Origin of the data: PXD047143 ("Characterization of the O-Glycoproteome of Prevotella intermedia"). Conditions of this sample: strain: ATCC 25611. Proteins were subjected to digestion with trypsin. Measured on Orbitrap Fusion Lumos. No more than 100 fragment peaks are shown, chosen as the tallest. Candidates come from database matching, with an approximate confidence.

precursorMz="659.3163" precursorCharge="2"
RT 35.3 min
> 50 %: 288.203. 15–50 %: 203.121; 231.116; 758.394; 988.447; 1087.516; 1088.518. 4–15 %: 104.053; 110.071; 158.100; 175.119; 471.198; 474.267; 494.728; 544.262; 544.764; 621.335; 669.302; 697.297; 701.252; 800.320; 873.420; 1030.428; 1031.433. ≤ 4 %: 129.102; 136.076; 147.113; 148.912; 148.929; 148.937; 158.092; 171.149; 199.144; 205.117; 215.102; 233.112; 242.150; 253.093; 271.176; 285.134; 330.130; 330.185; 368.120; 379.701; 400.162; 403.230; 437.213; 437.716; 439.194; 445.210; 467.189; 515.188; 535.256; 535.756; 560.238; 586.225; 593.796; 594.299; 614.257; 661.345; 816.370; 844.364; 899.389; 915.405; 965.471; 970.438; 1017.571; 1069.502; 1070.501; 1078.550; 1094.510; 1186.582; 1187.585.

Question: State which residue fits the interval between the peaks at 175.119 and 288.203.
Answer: The spacing of 113.084 matches leucine or isoleucine (L/I), whose residue mass is 113.084.

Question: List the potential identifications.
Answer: MVVDDHFADIR - very high, 99%

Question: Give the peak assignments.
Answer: y1 +R 175.119, y2 +I 288.203, y3 +D 403.230, y4 +A 474.267, y5 +F 621.335, y6 +H 758.394, y6²⁺ 379.701, y7 +D 873.420, y7²⁺ 437.213, y8 +D 988.447, y8²⁺ 494.728, y9 +V 1087.516, y9²⁺ 544.262, y10 +V 1186.582, y10²⁺ 593.796, b2 +MV 231.116, b3 +V 330.185, b4 +D 445.210, b5 +D 560.238, b6 +H 697.297, b7 +F 844.364, b8 +A 915.405, b9 +D 1030.428, y1-NH3 158.092, y2-NH3 271.176, y8-H2O 970.438, y9-H2O 1069.502, y9-H2O²⁺ 535.256, a2 203.121, a6 669.302, a7 816.370, internal-VV-CO 171.149, internal-VV 199.144, internal-VD 215.102, internal-DH 253.093, internal-HF 285.134, internal-VDD 330.130, internal-DDH 368.120, internal-DHF 400.162, internal-VDDH 467.189, internal-DHFA 471.198, internal-DDHF 515.188, imm(M) 104.053, imm(H) 110.071, y7²⁺ M+1 437.716, y9-H2O²⁺ M+1 535.756, y9²⁺ M+1 544.764, y10²⁺ M+1 594.299, b9 M+1 1031.433, y9 M+1 1088.518

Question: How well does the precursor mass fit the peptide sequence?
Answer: The theoretical m/z is 659.3164, which gives an error of -0.2 ppm.

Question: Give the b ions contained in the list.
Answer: b2, b3, b4, b5, b6, b7, b8 and b9.

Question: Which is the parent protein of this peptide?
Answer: DUF3822 domain-containing protein (CTM46_00005, A0A2D3LHH4), residues 130 to 140; the same sequence is also encoded elsewhere (other genes: 10).

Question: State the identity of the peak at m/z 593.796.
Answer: That's y10²⁺ at m/z 593.796, in other words the last 10 residues (VVDDHFADIR), charge 2+.